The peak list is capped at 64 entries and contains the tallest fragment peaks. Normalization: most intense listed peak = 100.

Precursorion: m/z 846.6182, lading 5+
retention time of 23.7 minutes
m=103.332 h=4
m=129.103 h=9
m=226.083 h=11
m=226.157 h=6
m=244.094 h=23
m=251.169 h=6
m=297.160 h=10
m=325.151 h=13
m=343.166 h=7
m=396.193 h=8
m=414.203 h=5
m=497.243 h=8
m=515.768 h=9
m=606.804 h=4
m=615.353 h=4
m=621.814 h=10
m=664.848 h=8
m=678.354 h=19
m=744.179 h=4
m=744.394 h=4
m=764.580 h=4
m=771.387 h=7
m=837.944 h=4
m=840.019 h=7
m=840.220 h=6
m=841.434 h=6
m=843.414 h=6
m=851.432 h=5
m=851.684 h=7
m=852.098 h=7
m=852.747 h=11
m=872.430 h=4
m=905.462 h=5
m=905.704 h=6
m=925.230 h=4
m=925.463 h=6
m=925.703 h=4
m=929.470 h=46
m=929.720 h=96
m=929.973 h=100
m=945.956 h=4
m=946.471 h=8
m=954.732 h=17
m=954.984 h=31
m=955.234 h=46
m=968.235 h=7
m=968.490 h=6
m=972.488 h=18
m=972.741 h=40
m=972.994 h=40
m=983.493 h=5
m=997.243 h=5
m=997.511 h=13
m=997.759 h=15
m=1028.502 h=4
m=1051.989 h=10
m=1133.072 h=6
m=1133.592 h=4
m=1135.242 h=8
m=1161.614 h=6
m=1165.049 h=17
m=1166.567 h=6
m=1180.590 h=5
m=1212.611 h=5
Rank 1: ENVATPSQPARQPGLEPKPEPDFSDADIPDETPSDVARR (90%)
Formula: C180H282N52O66
Explained intensity: 20%
Backbone bonds with an ion: 12 of 38
Precursor neutral mass: 4228.055 Da
Order not shown by the fragments: E1-N2, T5-K18, P19-E20, P21-D22, S24-D25, A26-D27, P29-D30, E31-D35, V36-R39
Matched peaks: 251.17 y4^2, 515.77 y9^2, 621.81 y11^2, 678.35 y12^2, 771.39 y14^2, 872.43 y16^2, 945.96 y17^2, 1051.99 y19^2, 1165.05 y21^2, 244.09 b2, 343.17 b3, 414.20 b4, 226.08 b2-H2O, 325.15 b3-H2O, 396.19 b4-H2O, 497.24 b5-H2O, 1133.59 b11-H2O

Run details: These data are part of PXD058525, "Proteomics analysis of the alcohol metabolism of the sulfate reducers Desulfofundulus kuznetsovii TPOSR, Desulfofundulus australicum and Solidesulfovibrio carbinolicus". The sample: material: cells; genotype: wild type; treatment: electron donor: ethanol; dose: 20 mM; medium: sulfate basal medium with cobalt and vitamin B12; time: mid-exponential phase. The sample was digested using trypsin. Acquisition: HCD on Orbitrap Exploris 480.